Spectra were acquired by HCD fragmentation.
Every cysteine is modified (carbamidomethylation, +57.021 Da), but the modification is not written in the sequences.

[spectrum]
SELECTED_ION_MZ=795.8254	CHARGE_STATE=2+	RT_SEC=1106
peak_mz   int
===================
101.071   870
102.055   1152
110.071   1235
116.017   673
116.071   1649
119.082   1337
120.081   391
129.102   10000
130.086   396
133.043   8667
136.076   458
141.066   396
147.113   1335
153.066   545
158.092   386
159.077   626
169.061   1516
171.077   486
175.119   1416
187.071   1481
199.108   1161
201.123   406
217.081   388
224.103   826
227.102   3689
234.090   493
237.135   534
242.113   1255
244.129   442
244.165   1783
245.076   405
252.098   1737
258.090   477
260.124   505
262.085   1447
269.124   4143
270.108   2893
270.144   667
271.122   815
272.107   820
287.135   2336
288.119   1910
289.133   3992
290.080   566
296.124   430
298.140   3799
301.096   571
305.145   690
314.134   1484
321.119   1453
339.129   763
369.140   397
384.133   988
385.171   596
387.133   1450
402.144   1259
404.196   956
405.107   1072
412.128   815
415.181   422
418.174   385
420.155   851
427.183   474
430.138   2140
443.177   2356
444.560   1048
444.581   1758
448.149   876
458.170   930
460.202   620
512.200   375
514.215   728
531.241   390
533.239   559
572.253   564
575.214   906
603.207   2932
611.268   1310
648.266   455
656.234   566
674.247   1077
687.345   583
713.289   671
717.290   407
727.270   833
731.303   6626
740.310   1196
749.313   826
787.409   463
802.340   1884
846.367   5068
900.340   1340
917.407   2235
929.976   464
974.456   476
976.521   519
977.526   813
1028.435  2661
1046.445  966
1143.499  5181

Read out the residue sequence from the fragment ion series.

For the precursor at m/z 795.8254 in charge state 2+, the neutral mass is 1589.636 Da.

Reading from the C-terminal end, the y series starts at water plus a proton (19.018):
y1 116.071: +97.053 = P
y2 244.165: +128.094 = K
y3 404.196: +160.031 = C(+57.02)
y4 533.239: +129.043 = E
y5 648.266: +115.027 = D
y6 749.313: +101.047 = T
y7 846.367: +97.054 = P
y8 917.407: +71.040 = A
y9 1046.445: +129.038 = E
y10 1143.499: +97.054 = P
The whole peptide (MH+) lies 447.14 above the last y ion, matching a gap (residues unknown)

b series, read from the N-terminus, starting from a proton (1.007):
b? 187.071: +186.064 = a gap that could be W, or A + D, or E + G
b? 288.119: +101.048 = T
b? 448.149: +160.030 = C(+57.02)
b? 674.247: +226.098 = a gap that could be E + P

These singly charged ions give only part of the sequence: <186.064>TCPEAPTDECKP.

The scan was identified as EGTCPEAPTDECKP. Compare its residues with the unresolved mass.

EG weighs 186.064, for the gap of 186.064.
Calculated mass 1589.634 Da; observed 1589.636 Da.

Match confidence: 99%
Assignments: 133.043 C(cam) immonium, 731.303 y13++, 1143.499 y10, 846.367 y7, 298.140 internal-PEA, 603.207 internal-PTDEC, 270.108 b3-H2O, 1028.435 y9-H2O, 443.177 internal-PTDE, 917.407 y8, 430.138 b4-H2O, 288.119 b3, 244.165 y2, 116.071 y1, 169.061 b2-H2O, 314.134 internal-PTD, 187.071 b2, 387.133 internal-CPE, 611.268 internal-PEAPTD, 102.055 a1, 674.247 b6, 405.107 internal-DEC, 1046.445 y9, 404.196 y3, 458.170 internal-CPEA, 448.149 b4, 420.155 a4, 727.270 b7-H2O, 749.313 y6, 270.144 internal-APT, 159.077 a2, 385.171 internal-APTD, 656.234 b6-H2O, 572.253 y10++, 533.239 y4, 260.124 a3, 648.266 y5, 296.124 internal-PTD-H2O, 418.174 internal-ECK